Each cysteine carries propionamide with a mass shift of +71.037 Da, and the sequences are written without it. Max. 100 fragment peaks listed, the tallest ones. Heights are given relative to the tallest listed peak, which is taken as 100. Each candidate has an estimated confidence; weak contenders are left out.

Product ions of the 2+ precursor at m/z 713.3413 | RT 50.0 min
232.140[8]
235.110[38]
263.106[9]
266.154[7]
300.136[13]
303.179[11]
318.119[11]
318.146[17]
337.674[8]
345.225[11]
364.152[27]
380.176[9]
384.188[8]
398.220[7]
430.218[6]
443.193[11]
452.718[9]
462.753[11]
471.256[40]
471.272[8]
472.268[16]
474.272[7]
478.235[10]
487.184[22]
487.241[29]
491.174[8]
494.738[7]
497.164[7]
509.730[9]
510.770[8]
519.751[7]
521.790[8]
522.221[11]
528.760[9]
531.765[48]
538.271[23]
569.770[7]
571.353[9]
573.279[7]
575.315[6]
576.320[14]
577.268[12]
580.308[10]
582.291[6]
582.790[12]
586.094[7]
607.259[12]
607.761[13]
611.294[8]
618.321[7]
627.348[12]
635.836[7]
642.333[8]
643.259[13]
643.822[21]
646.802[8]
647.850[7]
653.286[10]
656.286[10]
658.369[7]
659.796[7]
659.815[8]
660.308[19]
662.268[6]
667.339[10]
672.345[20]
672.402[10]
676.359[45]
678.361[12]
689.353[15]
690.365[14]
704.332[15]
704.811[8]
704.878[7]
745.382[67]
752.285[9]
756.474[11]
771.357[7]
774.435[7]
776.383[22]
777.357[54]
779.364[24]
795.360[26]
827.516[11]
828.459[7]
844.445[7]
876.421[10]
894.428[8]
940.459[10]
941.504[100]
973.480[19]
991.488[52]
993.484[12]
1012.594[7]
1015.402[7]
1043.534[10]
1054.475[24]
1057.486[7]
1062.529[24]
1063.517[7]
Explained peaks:
| m/z | ion |
|---|---|
| 232.140 | y_2 |
| 235.110 | a_2 |
| 263.106 | b_2 |
| 345.225 | y_3 |
| 364.152 | b_3 |
| 474.272 | y_4 |
| 531.765 | y_9++ |
| 573.279 | y_10-H2O++ |
| 575.315 | y_5 |
| 582.291 | y_10++ |
| 676.359 | y_6 |
| 704.332 | prec-H2O++ |
| 704.811 | prec-NH3++ |
| 1062.529 | y_9 |
Plausible peptides:
1. DFTP[Oxidation]VCTTELGR, 0.65

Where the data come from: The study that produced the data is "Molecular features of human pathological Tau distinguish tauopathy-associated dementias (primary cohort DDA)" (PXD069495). Sample from Homo sapiens. The sample: material: cerebral cortex; clinical group: chronic traumatic encephalopathy; extract: sarkosyl-insoluble fraction. Protein digestion was performed with trypsin. The measurements were made on timsTOF Pro.